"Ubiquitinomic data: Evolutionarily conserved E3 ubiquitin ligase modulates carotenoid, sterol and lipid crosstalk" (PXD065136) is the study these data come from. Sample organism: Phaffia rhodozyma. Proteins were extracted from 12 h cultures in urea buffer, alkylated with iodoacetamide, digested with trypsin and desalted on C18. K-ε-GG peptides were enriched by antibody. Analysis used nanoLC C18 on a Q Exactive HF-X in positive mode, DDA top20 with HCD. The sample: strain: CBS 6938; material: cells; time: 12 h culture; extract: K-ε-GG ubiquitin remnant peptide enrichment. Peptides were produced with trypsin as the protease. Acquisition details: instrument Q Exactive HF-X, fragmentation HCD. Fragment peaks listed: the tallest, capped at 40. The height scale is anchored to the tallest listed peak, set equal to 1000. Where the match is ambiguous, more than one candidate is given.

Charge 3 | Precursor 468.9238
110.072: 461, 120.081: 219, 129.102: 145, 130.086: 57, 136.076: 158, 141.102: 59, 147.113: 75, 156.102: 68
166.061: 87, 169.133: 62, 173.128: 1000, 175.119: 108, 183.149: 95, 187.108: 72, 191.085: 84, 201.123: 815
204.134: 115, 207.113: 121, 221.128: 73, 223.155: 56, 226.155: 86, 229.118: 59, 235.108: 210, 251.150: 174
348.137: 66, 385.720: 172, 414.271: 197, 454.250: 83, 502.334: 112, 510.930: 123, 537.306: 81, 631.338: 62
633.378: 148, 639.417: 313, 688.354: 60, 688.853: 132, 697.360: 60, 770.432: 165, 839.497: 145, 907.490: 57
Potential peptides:
1) SIMSFAEPKPLGK 99%
Formula: C64H105N15O18S; Calculated mass: 1403.7483 Da; Error: +0.9 ppm; Bond coverage: 7 of 12; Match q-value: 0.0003; Observed mass: 1403.750 Da
Annotation: 147.113 y(1)+; 204.134 y(2)+; 414.271 y(4)+; 639.417 y(6)+; 839.497 y(8)+; 537.306 y(10)++; 201.123 b(2)+; 129.102 y(1)-H2O+; 130.086 y(1)-NH3+; 187.108 y(2)-NH3+; 173.128 a(2)+; 207.113 int(SF-CO); 226.155 int(PK); 235.108 int(SF); 120.081 imm. F
Further peaks fit a co-eluting peptide: DILHQC(+57.02)VVHHMTLLR, charge 4, m/z 468.75; its peaks: 175.119 y(1)+; 229.118 b(2)+; 502.334 y(4)+; 633.378 y(5)+; 770.432 y(6)+; 907.490 y(7)+